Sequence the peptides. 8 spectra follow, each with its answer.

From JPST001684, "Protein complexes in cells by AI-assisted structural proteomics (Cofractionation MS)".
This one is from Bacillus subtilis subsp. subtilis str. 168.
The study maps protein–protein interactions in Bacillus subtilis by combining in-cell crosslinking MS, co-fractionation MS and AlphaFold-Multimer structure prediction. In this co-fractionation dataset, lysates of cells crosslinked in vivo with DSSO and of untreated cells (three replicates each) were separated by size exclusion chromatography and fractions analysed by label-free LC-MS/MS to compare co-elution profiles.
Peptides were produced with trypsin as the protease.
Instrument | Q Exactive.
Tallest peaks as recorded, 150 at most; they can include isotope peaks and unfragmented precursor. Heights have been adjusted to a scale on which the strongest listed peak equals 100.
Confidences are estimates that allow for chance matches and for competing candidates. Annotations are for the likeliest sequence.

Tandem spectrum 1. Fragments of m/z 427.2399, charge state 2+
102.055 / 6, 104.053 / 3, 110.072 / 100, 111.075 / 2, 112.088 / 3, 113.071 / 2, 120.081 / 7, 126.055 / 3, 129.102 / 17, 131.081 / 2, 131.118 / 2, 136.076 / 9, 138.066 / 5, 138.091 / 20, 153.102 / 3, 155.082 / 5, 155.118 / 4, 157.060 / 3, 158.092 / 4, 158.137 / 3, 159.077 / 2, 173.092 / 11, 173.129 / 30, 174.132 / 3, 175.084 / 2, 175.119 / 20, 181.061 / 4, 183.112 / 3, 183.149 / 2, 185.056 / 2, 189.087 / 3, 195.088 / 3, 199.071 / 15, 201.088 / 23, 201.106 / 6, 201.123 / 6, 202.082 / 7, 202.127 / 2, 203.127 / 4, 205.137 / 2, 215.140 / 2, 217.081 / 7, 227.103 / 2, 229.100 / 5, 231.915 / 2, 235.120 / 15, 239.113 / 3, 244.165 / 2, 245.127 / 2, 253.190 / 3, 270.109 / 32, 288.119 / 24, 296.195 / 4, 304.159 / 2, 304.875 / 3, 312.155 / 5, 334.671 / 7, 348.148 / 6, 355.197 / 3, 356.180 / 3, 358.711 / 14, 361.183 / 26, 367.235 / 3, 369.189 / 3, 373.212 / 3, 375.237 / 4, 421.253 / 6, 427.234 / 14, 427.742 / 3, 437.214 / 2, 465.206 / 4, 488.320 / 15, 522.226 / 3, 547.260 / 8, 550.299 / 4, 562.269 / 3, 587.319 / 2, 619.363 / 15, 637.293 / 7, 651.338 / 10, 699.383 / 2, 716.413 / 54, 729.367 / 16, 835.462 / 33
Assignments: 175.12 -> y1, 375.24 -> y3, 488.32 -> y4, 619.36 -> y5, 716.41 -> y6, 358.71 -> y6++, 235.12 -> b2, 158.09 -> y1-NH3, 245.13 -> y2-NH3, 699.38 -> y6-NH3, 348.15 -> b3-H2O, 104.05 -> immonium M, 110.07 -> immonium H, 112.09 -> immonium R-NH3, 111.08 -> immonium H M+1
Proposed sequence: HPMLLSR
Probability: 99%
Precursor error: +1.5 ppm
Intensity explained: 35%
Protein match: ATP synthase gamma chain (atpG, P37810)

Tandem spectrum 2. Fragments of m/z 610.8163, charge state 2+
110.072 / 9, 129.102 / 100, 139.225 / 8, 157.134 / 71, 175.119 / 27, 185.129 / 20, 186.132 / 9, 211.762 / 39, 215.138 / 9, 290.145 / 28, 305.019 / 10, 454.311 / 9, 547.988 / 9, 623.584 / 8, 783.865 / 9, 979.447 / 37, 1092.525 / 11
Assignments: 175.12 -> y1, 290.15 -> y2, 979.45 -> y9, 1092.53 -> y10
Proposed sequence: KLAGEGLFDDR
Probability: 90%
Precursor error: -1.4 ppm
Intensity explained: 25%
Protein match: Exodeoxyribonuclease 7 large subunit (xseA, P54521)

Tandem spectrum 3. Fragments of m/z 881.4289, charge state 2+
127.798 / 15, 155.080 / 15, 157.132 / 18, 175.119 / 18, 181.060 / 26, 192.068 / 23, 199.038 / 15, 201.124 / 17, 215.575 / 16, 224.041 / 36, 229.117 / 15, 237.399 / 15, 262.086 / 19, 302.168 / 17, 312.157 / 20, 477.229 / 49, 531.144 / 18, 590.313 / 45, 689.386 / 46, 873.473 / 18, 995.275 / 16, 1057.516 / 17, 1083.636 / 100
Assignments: 477.23 -> y5, 590.31 -> y6, 689.39 -> y7, 1083.64 -> y11, 262.09 -> b2, 531.14 -> b5-NH3
Proposed sequence: NM(+15.99)DGNMPLALVIGSEGK
Probability: 85%
Precursor error: -0.3 ppm
Intensity explained: 46%
Protein match: Putative TrmH family tRNA/rRNA methyltransferase YacO (yacO, Q06753)

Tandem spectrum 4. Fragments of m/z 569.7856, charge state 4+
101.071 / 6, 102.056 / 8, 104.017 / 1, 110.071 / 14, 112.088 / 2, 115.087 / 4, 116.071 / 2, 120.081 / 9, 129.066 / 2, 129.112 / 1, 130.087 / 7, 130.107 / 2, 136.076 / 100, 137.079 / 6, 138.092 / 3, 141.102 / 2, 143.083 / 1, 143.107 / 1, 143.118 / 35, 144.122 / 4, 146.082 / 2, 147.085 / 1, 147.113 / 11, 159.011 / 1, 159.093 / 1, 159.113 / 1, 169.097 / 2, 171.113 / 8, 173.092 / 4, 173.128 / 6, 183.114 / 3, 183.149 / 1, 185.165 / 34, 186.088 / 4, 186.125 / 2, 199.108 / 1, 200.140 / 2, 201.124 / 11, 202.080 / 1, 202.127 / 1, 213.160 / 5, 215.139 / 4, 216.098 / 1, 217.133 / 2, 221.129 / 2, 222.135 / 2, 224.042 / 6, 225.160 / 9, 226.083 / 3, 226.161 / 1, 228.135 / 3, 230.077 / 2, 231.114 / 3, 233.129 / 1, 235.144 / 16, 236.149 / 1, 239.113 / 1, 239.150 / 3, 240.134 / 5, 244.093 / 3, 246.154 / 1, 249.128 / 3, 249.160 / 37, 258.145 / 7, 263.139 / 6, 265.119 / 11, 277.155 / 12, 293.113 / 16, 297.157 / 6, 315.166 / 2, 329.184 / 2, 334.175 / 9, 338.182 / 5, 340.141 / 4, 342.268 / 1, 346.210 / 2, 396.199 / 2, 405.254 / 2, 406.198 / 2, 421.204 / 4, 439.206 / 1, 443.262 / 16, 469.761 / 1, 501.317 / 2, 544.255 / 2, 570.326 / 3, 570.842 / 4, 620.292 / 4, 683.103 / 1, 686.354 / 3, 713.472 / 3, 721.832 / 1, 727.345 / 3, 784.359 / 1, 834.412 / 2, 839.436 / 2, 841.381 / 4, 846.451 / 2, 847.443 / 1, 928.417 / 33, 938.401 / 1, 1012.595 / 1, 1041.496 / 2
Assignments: 147.11 -> y1, 138.09 -> y2++, 346.21 -> y3, 443.26 -> y4, 222.14 -> y4++, 686.35 -> y6, 171.11 -> b2, 334.18 -> b3, 130.09 -> y1-NH3, 258.15 -> y2-NH3, 329.18 -> y3-NH3, 143.12 -> a2, 297.16 -> int. PAQ, 101.07 -> immonium Q, 102.06 -> immonium E, 120.08 -> immonium F, 136.08 -> immonium Y, 137.08 -> immonium Y M+1, 144.12 -> a2 M+1
Proposed sequence: GIYVAVNDQKPFEENEPAQK
Probability: 90%
Precursor error: +0.5 ppm
Intensity explained: 40%
Protein match: UDP-N-acetylmuramoylalanine--D-glutamate ligase (murD, Q03522)

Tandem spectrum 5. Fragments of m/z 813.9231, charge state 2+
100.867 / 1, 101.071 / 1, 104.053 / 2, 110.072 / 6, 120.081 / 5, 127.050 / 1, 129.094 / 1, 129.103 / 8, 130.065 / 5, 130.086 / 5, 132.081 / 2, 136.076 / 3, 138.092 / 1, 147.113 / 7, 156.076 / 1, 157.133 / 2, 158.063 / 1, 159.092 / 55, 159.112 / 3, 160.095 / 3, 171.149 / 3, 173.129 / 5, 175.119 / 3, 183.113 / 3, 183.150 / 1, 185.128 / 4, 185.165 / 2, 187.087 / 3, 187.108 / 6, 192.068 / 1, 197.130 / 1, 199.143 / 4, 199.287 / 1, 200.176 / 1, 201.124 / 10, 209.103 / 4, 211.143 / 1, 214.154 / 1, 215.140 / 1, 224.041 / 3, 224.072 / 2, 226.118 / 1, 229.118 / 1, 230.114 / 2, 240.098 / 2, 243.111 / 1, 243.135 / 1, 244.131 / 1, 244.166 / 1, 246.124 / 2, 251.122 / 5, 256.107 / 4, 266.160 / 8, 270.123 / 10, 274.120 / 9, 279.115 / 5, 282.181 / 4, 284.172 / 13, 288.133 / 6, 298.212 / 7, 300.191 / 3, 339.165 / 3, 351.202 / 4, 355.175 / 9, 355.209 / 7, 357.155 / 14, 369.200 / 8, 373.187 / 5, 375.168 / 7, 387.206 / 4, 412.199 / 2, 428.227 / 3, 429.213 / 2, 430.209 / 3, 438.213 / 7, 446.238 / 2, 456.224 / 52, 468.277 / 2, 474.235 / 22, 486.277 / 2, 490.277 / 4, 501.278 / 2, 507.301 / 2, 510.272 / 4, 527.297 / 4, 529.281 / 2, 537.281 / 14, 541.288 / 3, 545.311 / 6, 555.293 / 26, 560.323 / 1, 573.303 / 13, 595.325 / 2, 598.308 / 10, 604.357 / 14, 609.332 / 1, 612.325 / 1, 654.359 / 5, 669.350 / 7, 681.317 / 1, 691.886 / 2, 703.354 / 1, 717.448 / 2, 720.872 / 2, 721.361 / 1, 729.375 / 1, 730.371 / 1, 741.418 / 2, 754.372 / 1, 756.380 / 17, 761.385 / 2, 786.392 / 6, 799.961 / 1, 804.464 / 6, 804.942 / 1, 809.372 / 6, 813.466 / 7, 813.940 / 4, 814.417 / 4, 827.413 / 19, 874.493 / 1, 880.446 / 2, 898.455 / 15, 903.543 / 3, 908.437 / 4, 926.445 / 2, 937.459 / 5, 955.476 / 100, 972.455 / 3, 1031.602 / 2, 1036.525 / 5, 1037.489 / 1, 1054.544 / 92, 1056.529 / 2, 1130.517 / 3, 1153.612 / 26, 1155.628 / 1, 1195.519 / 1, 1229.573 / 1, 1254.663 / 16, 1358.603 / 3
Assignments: 147.11 -> y1, 284.17 -> y2, 355.21 -> y3, 541.29 -> y4, 598.31 -> y5, 669.35 -> y6, 756.38 -> y7, 827.41 -> y8, 898.46 -> y9, 955.48 -> y10, 1054.54 -> y11, 1153.61 -> y12, 1254.66 -> y13, 720.87 -> y14++, 187.11 -> b2, 373.19 -> b3, 474.24 -> b4, 573.30 -> b5, 129.10 -> y1-H2O, 130.09 -> y1-NH3, 266.16 -> y2-H2O, 880.45 -> y9-H2O, 937.46 -> y10-H2O, 1036.53 -> y11-H2O, 355.18 -> b3-H2O, 456.22 -> b4-H2O, 555.29 -> b5-H2O, 654.36 -> b6-H2O, 159.11 -> a2, 446.24 -> a4, 545.31 -> a5, 171.15 -> int. VV-CO, 173.13 -> int. TV-CO, 183.11 -> int. TV-H2O, 199.14 -> int. VV, 201.12 -> int. TV, 209.10 -> int. AH, 230.11 -> int. AAS, 246.12 -> int. SW-CO, 256.11 -> int. SW-H2O, 270.12 -> int. WT-H2O, 274.12 -> int. SW, 282.18 -> int. TVV-H2O, 288.13 -> int. WT, 300.19 -> int. TVV, 357.16 -> int. SWT-H2O, 375.17 -> int. SWT, 387.21 -> int. WTV, 110.07 -> immonium H, 159.09 -> immonium W, 160.10 -> immonium W M+1
Proposed sequence: VSWTVVGAASAGWAHK
Probability: 99%
Precursor error: +0.1 ppm
Intensity explained: 74%
Protein match: Aminopeptidase AmpS (ampS, P39762)

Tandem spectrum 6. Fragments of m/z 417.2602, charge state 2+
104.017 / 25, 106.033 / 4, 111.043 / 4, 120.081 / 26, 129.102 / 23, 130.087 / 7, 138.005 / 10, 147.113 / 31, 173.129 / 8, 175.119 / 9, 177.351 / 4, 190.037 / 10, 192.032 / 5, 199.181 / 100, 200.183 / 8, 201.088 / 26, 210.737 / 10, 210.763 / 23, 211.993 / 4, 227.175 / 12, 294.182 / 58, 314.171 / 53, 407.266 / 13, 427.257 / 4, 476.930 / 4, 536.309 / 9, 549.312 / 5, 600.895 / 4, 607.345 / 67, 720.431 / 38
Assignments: 147.11 -> y1, 294.18 -> y2, 407.27 -> y3, 536.31 -> y4, 607.35 -> y5, 720.43 -> y6, 227.18 -> b2, 427.26 -> b4, 129.10 -> y1-H2O, 130.09 -> y1-NH3, 199.18 -> a2, 201.09 -> int. AE, 314.17 -> int. IAE, 120.08 -> immonium F, 200.18 -> a2 M+1
Proposed sequence: IIAEIFK
Probability: 99%
Precursor error: +0.0 ppm
Intensity explained: 78%
Protein match: DNA-directed RNA polymerase subunit beta' (rpoC, P37871)

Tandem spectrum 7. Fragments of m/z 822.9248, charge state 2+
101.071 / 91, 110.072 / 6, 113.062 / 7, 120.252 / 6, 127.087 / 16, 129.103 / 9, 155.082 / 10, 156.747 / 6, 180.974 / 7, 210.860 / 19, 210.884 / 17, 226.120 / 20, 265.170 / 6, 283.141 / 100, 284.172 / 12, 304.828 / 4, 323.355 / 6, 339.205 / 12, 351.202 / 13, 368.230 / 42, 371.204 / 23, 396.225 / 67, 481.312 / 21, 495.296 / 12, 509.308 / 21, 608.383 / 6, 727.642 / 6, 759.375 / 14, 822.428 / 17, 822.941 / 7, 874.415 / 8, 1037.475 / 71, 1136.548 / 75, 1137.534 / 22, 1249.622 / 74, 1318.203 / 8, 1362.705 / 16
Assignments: 284.17 -> y2, 371.20 -> y3, 759.38 -> y7, 874.42 -> y8, 1037.48 -> y9, 1136.55 -> y10, 1249.62 -> y11, 1362.71 -> y12, 155.08 -> b2, 283.14 -> b3, 396.23 -> b4, 509.31 -> b5, 608.38 -> b6, 129.10 -> y1-H2O, 127.09 -> a2, 368.23 -> a4, 481.31 -> a5, 226.12 -> int. PQ, 339.21 -> int. PQI, 101.07 -> immonium Q, 110.07 -> immonium H
Proposed sequence: GPQIIVYDASMVSHK
Probability: 99%
Precursor error: +0.6 ppm
Intensity explained: 81%
Protein match: Putative aminopeptidase YsdC (ysdC, P94521)

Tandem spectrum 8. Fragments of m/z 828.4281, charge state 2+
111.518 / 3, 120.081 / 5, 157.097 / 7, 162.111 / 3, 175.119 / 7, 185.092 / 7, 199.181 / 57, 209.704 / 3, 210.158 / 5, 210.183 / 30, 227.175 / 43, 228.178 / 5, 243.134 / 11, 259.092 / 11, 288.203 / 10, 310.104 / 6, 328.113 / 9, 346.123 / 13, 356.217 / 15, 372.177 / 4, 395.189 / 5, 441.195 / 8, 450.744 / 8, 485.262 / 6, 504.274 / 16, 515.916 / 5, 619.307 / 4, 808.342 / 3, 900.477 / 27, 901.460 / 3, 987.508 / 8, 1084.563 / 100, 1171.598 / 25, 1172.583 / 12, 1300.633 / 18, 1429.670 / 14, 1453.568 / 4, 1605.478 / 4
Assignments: 175.12 -> y1, 288.20 -> y2, 504.27 -> y4, 619.31 -> y5, 900.48 -> y8, 450.74 -> y8++, 987.51 -> y9, 1084.56 -> y10, 1171.60 -> y11, 1300.63 -> y12, 1429.67 -> y13, 227.18 -> b2, 356.22 -> b3, 485.26 -> b4, 199.18 -> a2, 157.10 -> int. SP-CO, 185.09 -> int. SP, 243.13 -> int. LE, 259.09 -> int. EE, 328.11 -> int. EES-H2O, 346.12 -> int. EES, 372.18 -> int. LEE, 228.18 -> b2 M+1
Proposed sequence: LLEESPSPALDSEIR
Probability: 99%
Precursor error: +0.2 ppm
Intensity explained: 81%
Protein match: Biotin carboxylase 1 (accC1, P49787)